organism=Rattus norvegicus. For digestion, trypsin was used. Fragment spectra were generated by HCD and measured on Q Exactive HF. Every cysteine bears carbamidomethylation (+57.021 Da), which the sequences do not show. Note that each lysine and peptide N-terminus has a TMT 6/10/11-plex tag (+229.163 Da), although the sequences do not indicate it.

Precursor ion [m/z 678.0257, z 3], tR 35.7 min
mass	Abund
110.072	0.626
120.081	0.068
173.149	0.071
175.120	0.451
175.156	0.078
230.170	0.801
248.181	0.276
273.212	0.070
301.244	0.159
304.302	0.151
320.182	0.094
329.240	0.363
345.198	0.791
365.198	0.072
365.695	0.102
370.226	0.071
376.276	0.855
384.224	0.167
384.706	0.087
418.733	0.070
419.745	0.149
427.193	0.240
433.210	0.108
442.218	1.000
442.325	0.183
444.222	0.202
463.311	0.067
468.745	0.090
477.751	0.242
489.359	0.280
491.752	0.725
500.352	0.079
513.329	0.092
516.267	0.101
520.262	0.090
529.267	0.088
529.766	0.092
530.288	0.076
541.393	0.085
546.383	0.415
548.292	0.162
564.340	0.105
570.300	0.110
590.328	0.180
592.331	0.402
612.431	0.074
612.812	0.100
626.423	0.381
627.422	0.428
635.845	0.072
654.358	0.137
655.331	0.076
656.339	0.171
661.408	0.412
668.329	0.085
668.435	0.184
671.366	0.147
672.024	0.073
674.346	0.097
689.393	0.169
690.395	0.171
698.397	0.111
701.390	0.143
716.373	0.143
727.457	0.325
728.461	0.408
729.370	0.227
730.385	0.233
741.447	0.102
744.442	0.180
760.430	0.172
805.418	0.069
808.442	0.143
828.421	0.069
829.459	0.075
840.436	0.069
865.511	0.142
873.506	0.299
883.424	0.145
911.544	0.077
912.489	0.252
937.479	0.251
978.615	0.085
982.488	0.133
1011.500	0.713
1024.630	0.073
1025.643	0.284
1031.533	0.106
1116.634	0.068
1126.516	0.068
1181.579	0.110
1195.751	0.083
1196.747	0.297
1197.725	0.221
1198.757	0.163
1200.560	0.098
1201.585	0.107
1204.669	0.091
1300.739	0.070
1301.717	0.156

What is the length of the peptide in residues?
The peptide has 13 residues.

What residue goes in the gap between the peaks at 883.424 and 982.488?
The step is 99.064; valine (V) has residue mass 99.068 and matches it.

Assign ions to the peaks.
y1 376.276
y2 489.359
y3 546.383
y4 661.408
y5 808.442
y6 937.479
b2 530.288
b4 2+ 384.706
b5 883.424
b5 2+ 442.218
b6 982.488
b6 2+ 491.752
b7 2+ 548.292
b8 2+ 612.812
y5-CH4SO 744.442
y10-CH4SO 1301.717
y10-H2O 2+ 674.346
b5-H2O 2+ 433.210
precursor-H2O 3+ 672.024
immonium H 110.072
whole tag 230.170

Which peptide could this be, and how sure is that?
{"NWHTDVIEM[Oxidation]N[Deamidated]GIK": "secure"}